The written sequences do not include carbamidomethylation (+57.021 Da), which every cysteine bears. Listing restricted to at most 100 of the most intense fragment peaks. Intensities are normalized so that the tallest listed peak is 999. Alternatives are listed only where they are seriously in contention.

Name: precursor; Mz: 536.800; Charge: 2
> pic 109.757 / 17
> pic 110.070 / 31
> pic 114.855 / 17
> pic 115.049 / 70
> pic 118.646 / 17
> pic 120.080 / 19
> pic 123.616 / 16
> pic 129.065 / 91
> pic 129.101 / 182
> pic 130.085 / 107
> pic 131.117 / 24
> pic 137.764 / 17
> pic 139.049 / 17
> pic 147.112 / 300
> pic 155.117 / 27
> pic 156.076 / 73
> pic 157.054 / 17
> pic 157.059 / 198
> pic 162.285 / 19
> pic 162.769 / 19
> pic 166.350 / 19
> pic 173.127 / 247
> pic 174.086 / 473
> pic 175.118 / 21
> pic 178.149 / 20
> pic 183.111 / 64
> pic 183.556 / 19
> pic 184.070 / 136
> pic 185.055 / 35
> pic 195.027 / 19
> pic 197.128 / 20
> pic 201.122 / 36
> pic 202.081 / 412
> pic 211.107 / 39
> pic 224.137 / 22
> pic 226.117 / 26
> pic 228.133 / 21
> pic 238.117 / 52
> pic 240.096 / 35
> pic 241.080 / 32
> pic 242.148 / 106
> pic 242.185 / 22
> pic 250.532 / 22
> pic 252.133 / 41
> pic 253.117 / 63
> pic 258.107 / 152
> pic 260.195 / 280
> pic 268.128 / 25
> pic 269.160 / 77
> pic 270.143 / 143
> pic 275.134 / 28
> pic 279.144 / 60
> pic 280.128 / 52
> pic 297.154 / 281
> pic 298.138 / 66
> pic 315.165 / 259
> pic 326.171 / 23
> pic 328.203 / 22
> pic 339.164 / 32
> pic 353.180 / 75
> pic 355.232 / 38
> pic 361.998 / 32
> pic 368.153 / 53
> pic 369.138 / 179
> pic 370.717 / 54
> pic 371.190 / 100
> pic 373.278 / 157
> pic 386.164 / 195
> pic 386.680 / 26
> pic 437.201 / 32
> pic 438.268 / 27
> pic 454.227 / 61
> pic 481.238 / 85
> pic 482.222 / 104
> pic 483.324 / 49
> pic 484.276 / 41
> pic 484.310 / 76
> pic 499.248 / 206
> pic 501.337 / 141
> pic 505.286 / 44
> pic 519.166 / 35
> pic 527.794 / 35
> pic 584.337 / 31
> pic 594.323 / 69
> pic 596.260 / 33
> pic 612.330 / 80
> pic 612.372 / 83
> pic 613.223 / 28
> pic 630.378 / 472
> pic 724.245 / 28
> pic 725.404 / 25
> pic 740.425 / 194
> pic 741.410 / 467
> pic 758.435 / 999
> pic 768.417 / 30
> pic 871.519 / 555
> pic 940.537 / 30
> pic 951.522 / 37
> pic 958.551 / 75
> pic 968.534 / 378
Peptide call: NSIQEQILK (0.99)
Modified residues: none; Calculated monoisotopic mass: 1071.5924 Da; Share of listed intensity explained: 71%; Cleavages seen: 8 of 8; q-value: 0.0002; Protein match: Uncharacterized protein (Fjoh_2016, A5FIC0); Position in protein: 148-156; Measured neutral mass: 1071.585 Da; Residues the ladder does not order: none
Matched peaks:
758.435: y6
871.519: y7
174.086: a2
630.378: y5
741.410: y6-NH3
202.081: b2
147.112: y1
297.154: b3-H2O
260.195: y2
315.165: b3
173.127: internal SI-CO
499.248: internal IQEQ
386.164: internal QEQ
740.425: y6-H2O
129.101: y1-H2O
373.278: y3
258.107: internal QE
501.337: y4
184.070: b2-H2O
130.085: y1-NH3
242.148: internal IQ
371.190: internal IQE
612.372: y5-H2O
484.310: y4-NH3
353.180: internal IQE-H2O
958.551: y8
298.138: b3-NH3
183.111: internal SI-H2O
370.717: y6-H2O 2+
368.153: internal QEQ-H2O
483.324: y4-H2O
484.276: internal EQIL
355.232: internal QIL
201.122: internal SI
185.055: b2-NH3
527.794: prec-H2O 2+
240.096: internal QE-H2O
940.537: y8-H2O
242.185: y2-H2O

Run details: Organism(s): Flavobacterium johnsoniae UW101. Recorded for this sample: strain: UW101; material: soluble fraction; extract: SDS-PAGE gel bands, trypsin digest. Digestion protease: trypsin. For these measurements the instrument was Orbitrap Fusion Lumos.